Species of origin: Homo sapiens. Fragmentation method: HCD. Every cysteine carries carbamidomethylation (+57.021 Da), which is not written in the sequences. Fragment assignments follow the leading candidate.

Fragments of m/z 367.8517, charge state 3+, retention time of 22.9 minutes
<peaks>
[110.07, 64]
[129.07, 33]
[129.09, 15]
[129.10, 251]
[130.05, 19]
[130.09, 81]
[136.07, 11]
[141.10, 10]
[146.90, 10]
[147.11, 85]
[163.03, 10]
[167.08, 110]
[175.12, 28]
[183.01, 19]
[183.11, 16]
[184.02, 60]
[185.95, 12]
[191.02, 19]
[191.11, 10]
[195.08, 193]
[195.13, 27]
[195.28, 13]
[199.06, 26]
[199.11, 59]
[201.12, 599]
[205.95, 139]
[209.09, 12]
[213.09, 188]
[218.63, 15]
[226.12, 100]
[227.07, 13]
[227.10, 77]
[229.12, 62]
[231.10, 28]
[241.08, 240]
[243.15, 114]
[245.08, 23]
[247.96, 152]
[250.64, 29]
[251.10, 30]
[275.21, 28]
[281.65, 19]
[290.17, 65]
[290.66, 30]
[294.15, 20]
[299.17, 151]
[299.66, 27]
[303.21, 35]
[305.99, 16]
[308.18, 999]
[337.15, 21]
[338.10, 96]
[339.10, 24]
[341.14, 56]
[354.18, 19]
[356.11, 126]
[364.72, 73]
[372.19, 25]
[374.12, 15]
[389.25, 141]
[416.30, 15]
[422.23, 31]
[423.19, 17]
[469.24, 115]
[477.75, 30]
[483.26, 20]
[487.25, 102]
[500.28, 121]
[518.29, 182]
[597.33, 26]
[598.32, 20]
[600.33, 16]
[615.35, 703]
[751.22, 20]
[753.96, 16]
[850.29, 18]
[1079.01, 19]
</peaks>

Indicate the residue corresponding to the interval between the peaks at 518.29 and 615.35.
For a gap of 97.06, the match is proline (P), with residue mass 97.05.

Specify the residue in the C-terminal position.
Lysine (K).

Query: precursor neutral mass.
Result 1100.533 Da; calc: (m/z − 1.00728) × 3.

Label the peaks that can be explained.
147.11 y1; 275.21 y2; 389.25 y3; 195.13 y3^2; 518.29 y4; 615.35 y5; 308.18 y5^2; 364.72 y6^2; 422.23 y7^2; 374.12 b3; 129.10 y1-H2O; 130.09 y1-NH3; 500.28 y4-H2O; 250.64 y4-H2O^2; 597.33 y5-H2O; 598.32 y5-NH3; 299.17 y5-H2O^2; 299.66 y5-NH3^2; 477.75 y8-H2O^2; 241.08 b2-H2O; 356.11 b3-H2O; 231.10 a2; 199.11 internal-PE-CO; 201.12 internal-DL-CO; 209.09 internal-PE-H2O; 227.07 internal-ED-H2O; 227.10 internal-PE; 229.12 internal-DL; 243.15 internal-NK; 245.08 internal-ED; 341.14 internal-PEN; 354.18 internal-ENK-H2O; 372.19 internal-ENK; 469.24 internal-PENK

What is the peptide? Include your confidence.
{"EEDLPENKK": "99%"}

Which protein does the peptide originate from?
Stress-induced-phosphoprotein 1 (STIP1, P31948), residues 215 to 223.